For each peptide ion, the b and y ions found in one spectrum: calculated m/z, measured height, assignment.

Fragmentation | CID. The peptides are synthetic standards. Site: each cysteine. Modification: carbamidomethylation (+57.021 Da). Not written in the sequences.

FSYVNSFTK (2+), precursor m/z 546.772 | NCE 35
[235.11,30.6] b2;
[248.16,8.2] y2;
[298.66,2.0] y5++;
[395.23,7.1] y3;
[398.17,14.3] b3;
[429.72,24.5] y7++;
[473.24,4.1] y8++;
[482.26,14.3] y4;
[497.24,21.4] b4;
[596.30,55.1] y5;
[611.28,4.1] b5;
[695.37,45.9] y6;
[698.31,5.1] b6;
[845.38,3.1] b7;
[858.44,100.0] y7;
[945.47,19.4] y8;
[946.43,12.2] b8

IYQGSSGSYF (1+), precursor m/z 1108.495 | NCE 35
[329.15,2.6] y2;
[405.21,3.9] b3;
[416.18,2.6] y3;
[462.23,5.3] b4;
[473.20,1.3] y4;
[549.27,7.9] b5;
[560.24,7.9] y5;
[636.30,7.9] b6;
[647.27,7.9] y6;
[693.32,9.2] b7;
[704.29,32.9] y7;
[780.35,32.9] b8;
[832.35,64.5] y8;
[943.42,100.0] b9;
[995.41,9.2] y9

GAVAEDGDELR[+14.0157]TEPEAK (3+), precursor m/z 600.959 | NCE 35
[218.15,2.0] y2;
[228.13,10.0] b3;
[299.17,8.0] b4;
[422.73,2.0] y7++;
[428.21,5.0] b5;
[444.25,4.0] y4;
[479.27,3.0] y8++;
[543.24,4.0] b6;
[543.79,3.0] y9++;
[564.27,4.0] b11++;
[573.29,2.0] y5;
[629.82,19.0] y11++;
[674.34,2.0] y6;
[679.32,3.0] b13++;
[687.33,47.0] y12++;
[751.85,93.0] y13++;
[787.37,100.0] y14++;
[792.36,3.0] b15++;
[836.90,21.0] y15++

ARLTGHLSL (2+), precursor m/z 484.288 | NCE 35
[219.13,11.0] y2;
[228.15,1.0] b2;
[314.18,3.0] y6++;
[318.68,67.0] b6++;
[332.22,5.0] y3;
[375.22,85.0] b7++;
[418.74,100.0] b8++;
[442.28,4.0] b4;
[469.28,2.0] y4;
[499.30,4.0] b5;
[526.30,2.0] y5;
[627.35,1.0] y6;
[636.36,60.0] b6;
[740.43,2.0] y7;
[749.44,16.0] b7

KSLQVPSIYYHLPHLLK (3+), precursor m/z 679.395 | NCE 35
[229.14,1.0] b4++;
[260.20,5.0] y2;
[329.22,8.0] b3;
[373.28,5.0] y3;
[429.27,11.0] y7++;
[457.28,3.0] b4;
[508.79,6.0] b9++;
[510.34,12.0] y4;
[556.35,16.0] b5;
[590.32,9.0] b10++;
[592.33,27.0] y9++;
[607.39,70.0] y5;
[648.88,11.0] y10++;
[653.40,16.0] b6;
[658.85,100.0] b11++;
[692.39,2.0] y11++;
[715.40,45.0] b12++;
[720.48,29.0] y6;
[740.43,42.0] b7;
[763.92,5.0] b13++;
[790.45,18.0] y13++;
[832.45,29.0] b14++;
[853.51,37.0] b8;
[854.48,22.0] y14++;
[857.54,28.0] y7;
[888.99,31.0] b15++;
[911.02,20.0] y15++;
[945.54,68.0] b16++;
[954.54,86.0] y16++;
[1016.58,16.0] b9;
[1020.60,10.0] y8;
[1179.64,16.0] b10;
[1183.66,7.0] y9;
[1429.78,3.0] b12;
[1480.83,8.0] y12

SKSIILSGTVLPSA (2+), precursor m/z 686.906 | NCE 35
[274.14,40.0] y3;
[387.22,10.0] y4;
[416.25,2.0] b4;
[486.29,2.0] y5;
[493.80,2.0] b10++;
[529.33,10.0] b5;
[550.34,2.0] b11++;
[587.34,2.0] y6;
[598.87,6.0] b12++;
[642.42,36.0] b6;
[643.39,10.0] y13++;
[644.36,8.0] y7;
[729.45,10.0] b7;
[731.39,15.0] y8;
[786.47,3.0] b8;
[844.48,14.0] y9;
[887.52,3.0] b9;
[957.56,4.0] y10;
[986.59,17.0] b10;
[1099.67,100.0] b11;
[1157.68,2.0] y12

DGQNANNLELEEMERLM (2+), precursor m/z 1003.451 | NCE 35
[415.16,4.0] b4;
[419.24,23.0] y3;
[486.19,12.0] b5;
[548.29,26.0] y4;
[600.24,5.0] b6;
[679.33,49.0] y5;
[714.28,6.0] b7;
[808.37,75.0] y6;
[827.36,23.0] b8;
[853.40,8.0] y14++;
[872.38,87.0] b15++;
[917.43,15.0] y15++;
[928.93,100.0] b16++;
[937.41,69.0] y7;
[945.94,13.0] y16++;
[956.41,17.0] b9;
[1050.50,73.0] y8;
[1069.49,17.0] b10;
[1179.54,62.0] y9;
[1198.53,23.0] b11;
[1292.62,27.0] y10;
[1327.58,16.0] b12;
[1406.67,21.0] y11;
[1458.62,10.0] b13;
[1520.71,27.0] y12;
[1587.66,10.0] b14;
[1591.75,10.0] y13;
[1705.79,5.0] y14;
[1743.76,2.0] b15

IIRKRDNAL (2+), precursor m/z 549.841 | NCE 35
[203.14,1.0] y2;
[227.18,2.0] b2;
[334.24,6.0] b5++;
[383.28,15.0] b3;
[391.75,100.0] b6++;
[432.21,4.0] y4;
[436.76,5.0] y7++;
[448.77,8.0] b7++;
[484.29,24.0] b8++;
[493.30,86.0] y8++;
[511.37,5.0] b4;
[588.31,2.0] y5;
[667.47,2.0] b5;
[716.40,13.0] y6;
[782.50,2.0] b6

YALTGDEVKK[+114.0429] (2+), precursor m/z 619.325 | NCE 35
[235.11,43.0] b2;
[261.16,27.0] y1;
[348.19,21.0] b3;
[389.25,38.0] y2;
[395.21,2.0] y6++;
[445.73,9.0] y7++;
[449.24,22.0] b4;
[488.32,43.0] y3;
[489.25,6.0] b9++;
[502.27,78.0] y8++;
[506.26,8.0] b5;
[537.79,11.0] y9++;
[732.39,32.0] y5;
[750.33,11.0] b7;
[789.41,100.0] y6;
[849.40,23.0] b8;
[890.46,98.0] y7;
[977.49,20.0] b9;
[1003.54,35.0] y8;
[1074.58,3.0] y9

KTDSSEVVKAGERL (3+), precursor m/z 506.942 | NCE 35
[288.20,1.0] y2;
[337.20,6.0] y6++;
[345.18,1.0] b3;
[386.74,3.0] y7++;
[432.21,1.0] b4;
[436.27,6.0] y8++;
[474.27,11.0] y4;
[500.79,63.0] y9++;
[523.28,2.0] b10++;
[544.31,2.0] y10++;
[545.30,24.0] y5;
[587.82,13.0] y11++;
[645.34,26.0] y12++;
[648.28,3.0] b6;
[673.40,8.0] y6;
[695.86,100.0] y13++;
[747.35,6.0] b7;
[772.47,3.0] y7;
[846.42,8.0] b8;
[871.54,1.0] y8

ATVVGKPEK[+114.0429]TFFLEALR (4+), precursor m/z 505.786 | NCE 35
[173.09,3.0] b2;
[272.16,1.0] b3;
[288.20,1.0] y2;
[301.19,2.0] y5++;
[359.24,4.0] y3;
[371.23,2.0] b4;
[374.72,1.0] y6++;
[473.93,1.0] b12+++;
[488.28,13.0] y4;
[488.93,3.0] y11+++;
[550.64,24.0] y13+++;
[554.63,2.0] b14+++;
[578.31,1.0] b15+++;
[583.66,18.0] y14+++;
[601.37,4.0] y5;
[616.68,100.0] y15+++;
[650.37,4.0] y16+++;
[653.40,1.0] b7;
[748.44,2.0] y6;
[825.45,3.0] y13++